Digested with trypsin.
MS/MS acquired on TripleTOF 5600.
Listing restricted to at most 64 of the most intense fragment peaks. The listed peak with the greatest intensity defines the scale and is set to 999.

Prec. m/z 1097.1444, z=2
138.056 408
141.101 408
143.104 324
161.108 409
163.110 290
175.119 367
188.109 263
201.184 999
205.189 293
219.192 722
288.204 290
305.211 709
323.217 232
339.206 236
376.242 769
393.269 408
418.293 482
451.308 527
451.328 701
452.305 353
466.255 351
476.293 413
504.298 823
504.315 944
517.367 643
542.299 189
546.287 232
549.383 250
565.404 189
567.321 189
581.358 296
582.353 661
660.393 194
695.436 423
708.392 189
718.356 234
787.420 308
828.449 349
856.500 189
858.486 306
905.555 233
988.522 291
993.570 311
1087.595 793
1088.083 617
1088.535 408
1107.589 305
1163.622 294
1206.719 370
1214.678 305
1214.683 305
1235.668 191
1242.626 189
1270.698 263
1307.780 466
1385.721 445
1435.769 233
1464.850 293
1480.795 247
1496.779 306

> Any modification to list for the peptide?
Yes - an iTRAQ 8-plex tag on the N-terminus and an iTRAQ 8-plex tag on K15.

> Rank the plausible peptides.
{"[+304.2054]-AQPEGVTNLGNLIMK[+304.2054]": "99%"}

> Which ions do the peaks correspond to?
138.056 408 unassigned
141.101 408 unassigned
143.104 324 unassigned
161.108 409 unassigned
163.110 290 unassigned
175.119 367 unassigned
188.109 263 unassigned
201.184 999 unassigned
205.189 293 unassigned
219.192 722 unassigned
288.204 290 unassigned
305.211 709 intact tag
323.217 232 unassigned
339.206 236 unassigned
376.242 769 b1
393.269 408 unassigned
418.293 482 unassigned
451.308 527 y1
451.328 701 unassigned
452.305 353 unassigned
466.255 351 unassigned
476.293 413 unassigned
504.298 823 unassigned
504.315 944 b2
517.367 643 unassigned
542.299 189 unassigned
546.287 232 unassigned
549.383 250 unassigned
565.404 189 unassigned
567.321 189 unassigned
581.358 296 unassigned
582.353 661 y2
660.393 194 unassigned
695.436 423 y3
708.392 189 unassigned
718.356 234 unassigned
787.420 308 b5
828.449 349 unassigned
856.500 189 unassigned
858.486 306 unassigned
905.555 233 y5-NH3
988.522 291 unassigned
993.570 311 unassigned
1087.595 793 unassigned
1088.083 617 unassigned
1088.535 408 unassigned
1107.589 305 unassigned
1163.622 294 unassigned
1206.719 370 y8
1214.678 305 b9
1214.683 305 unassigned
1235.668 191 unassigned
1242.626 189 unassigned
1270.698 263 unassigned
1307.780 466 y9
1385.721 445 b11
1435.769 233 unassigned
1464.850 293 unassigned
1480.795 247 b12-H2O
1496.779 306 unassigned

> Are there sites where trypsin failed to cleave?
There are none.

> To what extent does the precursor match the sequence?
Computed m/z 1097.1297, giving +13.4 ppm error.

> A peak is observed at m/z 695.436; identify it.
The m/z 695.436 peak is y3, meaning the last 3 residues (IMK), charge 1+.